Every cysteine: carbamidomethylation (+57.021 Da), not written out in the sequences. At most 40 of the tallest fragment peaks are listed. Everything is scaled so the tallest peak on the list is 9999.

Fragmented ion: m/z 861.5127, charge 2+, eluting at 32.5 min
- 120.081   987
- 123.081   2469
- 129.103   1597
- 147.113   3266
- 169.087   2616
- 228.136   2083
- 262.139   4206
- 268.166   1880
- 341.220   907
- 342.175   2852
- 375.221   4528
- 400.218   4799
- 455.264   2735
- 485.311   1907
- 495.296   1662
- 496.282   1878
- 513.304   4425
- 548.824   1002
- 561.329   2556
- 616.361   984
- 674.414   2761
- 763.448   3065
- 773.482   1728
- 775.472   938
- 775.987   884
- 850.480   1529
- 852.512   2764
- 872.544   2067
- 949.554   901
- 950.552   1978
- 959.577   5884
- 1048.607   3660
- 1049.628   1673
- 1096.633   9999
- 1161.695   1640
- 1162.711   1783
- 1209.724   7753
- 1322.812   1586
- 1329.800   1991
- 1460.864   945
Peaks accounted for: y1 at 147.11, y2 at 262.14, y3 at 375.22, y5 at 561.33, y6 at 674.41, y7 at 773.48, y8 at 872.54, y9 at 959.58, y10 at 1096.63, y10++ at 548.82, y11 at 1209.72, y12 at 1322.81, y14++ at 775.47, b4 at 400.22, b5 at 513.30, b7 at 763.45, b8 at 850.48, b9 at 949.55, b10 at 1048.61, b11 at 1161.70, b14 at 1460.86, y1-H2O at 129.10, b3-H2O at 268.17, b5-H2O at 495.30, b5-NH3 at 496.28, b12-NH3++ at 616.36, b13-H2O at 1329.80, a5 at 485.31, p-H2O++ at 852.51, internal LN at 228.14, internal LNI at 341.22
Top hit: ATLNIIHSVVLSVLDK (confident)
Molecular formula: C78H136N20O23; Calculated mass: 1721.0087 Da; Precursor error: +1.2 ppm; Intensity explained: 83%; Backbone bonds with an ion: 12 of 15; Protein: Vacuolar protein sorting-associated protein 54 (VPS54, Q9P1Q0); Protein positions: 467-482; Neutral mass: 1721.011 Da; Order taken from the database: A1-T2, L3-N4, S12-V13

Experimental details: The sample derives from Homo sapiens. Conditions of this sample: run type: fraction series; strain: HEK293; material: cells; fraction: 15. The enzyme used for digestion was trypsin. Fragmentation | HCD.